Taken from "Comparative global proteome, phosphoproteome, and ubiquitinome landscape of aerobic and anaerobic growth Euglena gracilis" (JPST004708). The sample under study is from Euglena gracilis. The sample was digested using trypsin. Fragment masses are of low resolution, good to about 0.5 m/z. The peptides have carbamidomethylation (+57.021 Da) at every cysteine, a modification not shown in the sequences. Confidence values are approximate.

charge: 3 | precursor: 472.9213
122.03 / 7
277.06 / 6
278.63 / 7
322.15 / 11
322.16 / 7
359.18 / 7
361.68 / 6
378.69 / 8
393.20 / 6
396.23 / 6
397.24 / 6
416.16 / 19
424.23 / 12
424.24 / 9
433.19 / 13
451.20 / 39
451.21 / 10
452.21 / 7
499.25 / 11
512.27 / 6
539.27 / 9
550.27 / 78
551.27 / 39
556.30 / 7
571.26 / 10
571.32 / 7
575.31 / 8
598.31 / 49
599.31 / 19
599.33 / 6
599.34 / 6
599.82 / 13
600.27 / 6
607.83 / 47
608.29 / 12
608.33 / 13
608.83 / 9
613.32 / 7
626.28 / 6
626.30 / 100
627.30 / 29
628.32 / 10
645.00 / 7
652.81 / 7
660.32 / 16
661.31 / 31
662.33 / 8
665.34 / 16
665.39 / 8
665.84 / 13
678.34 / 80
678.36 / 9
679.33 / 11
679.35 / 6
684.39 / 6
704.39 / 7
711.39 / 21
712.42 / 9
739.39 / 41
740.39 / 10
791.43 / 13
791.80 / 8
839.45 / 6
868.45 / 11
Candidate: SDGRPIIQVEFR
Conf.: 0.99
Runners-up: none in contention
PTMs: none
Formula: C62H101N19O19
Calculated monoisotopic mass: 1415.7521 Da
Precursor error: -7.1 ppm
Share of listed intensity explained: 55%
Cleavages seen: 8 of 11
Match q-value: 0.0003
Observed mass: 1415.742 Da
Order not fixed by the main ion series: G3-R4, P5-I6, F11-R12
Peak assignments: 322.15: y2; 396.23: y6 2+; 416.16: b4; 433.19: y3-H2O; 451.20: y3; 539.27: b10-H2O 2+; 550.27: y4; 607.83: y10 2+; 626.30: b6; 627.30: b6 M+1; 660.32: y5-H2O; 661.31: y5-NH3; 662.33: y5-NH3 M+1; 665.34: y11 2+; 678.34: y5; 739.39: b7; 740.39: b7 M+1; 791.43: y6